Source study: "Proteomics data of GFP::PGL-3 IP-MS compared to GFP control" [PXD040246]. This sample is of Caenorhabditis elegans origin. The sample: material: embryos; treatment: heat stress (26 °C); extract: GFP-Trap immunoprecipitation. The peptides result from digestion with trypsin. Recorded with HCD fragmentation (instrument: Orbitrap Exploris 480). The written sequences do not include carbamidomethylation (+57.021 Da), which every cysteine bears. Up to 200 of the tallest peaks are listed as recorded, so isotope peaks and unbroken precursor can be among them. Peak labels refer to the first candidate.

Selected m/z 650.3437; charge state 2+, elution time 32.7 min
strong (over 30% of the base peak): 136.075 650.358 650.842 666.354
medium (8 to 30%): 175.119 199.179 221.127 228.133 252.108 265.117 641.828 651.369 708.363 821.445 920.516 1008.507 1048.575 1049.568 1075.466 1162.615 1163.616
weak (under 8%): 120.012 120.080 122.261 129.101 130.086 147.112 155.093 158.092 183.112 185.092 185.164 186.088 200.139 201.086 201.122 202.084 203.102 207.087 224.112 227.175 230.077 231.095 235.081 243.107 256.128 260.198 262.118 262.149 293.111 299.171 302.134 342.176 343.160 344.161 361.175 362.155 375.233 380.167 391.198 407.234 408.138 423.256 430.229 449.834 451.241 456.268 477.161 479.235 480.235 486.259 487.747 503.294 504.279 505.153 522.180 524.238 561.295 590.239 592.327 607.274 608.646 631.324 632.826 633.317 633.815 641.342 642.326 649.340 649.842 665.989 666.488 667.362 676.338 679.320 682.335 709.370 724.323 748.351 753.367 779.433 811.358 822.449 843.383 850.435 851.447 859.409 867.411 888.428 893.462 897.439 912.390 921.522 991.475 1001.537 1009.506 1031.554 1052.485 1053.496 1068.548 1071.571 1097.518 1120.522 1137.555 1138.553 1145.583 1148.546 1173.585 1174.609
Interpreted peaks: y1 +R = 175.12, y4 +TID = 504.28, y5 +G = 561.30, y6 +F = 708.36, y7 +L = 821.45, y8 +V = 920.52, y9 +Q = 1048.58, y10 +N = 1162.62, b2 +HN = 252.11, b3 +Q = 380.17, b4 +V = 479.24, b5 +L = 592.33, y1-17 = 158.09, y4-18 = 486.26, y9-17 = 1031.55, y10-17 = 1145.58, b2-17 = 235.08, b3-18 = 362.16, a2 = 224.11, a4 = 451.24, prec-18(2+) = 641.34, prec-17(2+) = 641.83, int. NQV = 342.18, imm(F) = 120.08, b4 13C = 480.24, prec-17(2+) 13C = 642.33, y6 13C = 709.37, y7 13C = 822.45, y8 13C = 921.52, y10 13C = 1163.62
Peptide candidates: {"HNQVLFGTIDR": "confident"}
Formula: C57H90N18O17; Share of listed intensity explained: 29%; Bonds covered: 8 of 10; Protein match: Nuclear pore complex protein Nup98-Nup96 (npp-10, G5EEH9); Residues: 1125-1135; Organism: Caenorhabditis elegans; Order not shown by the fragments: T8-D10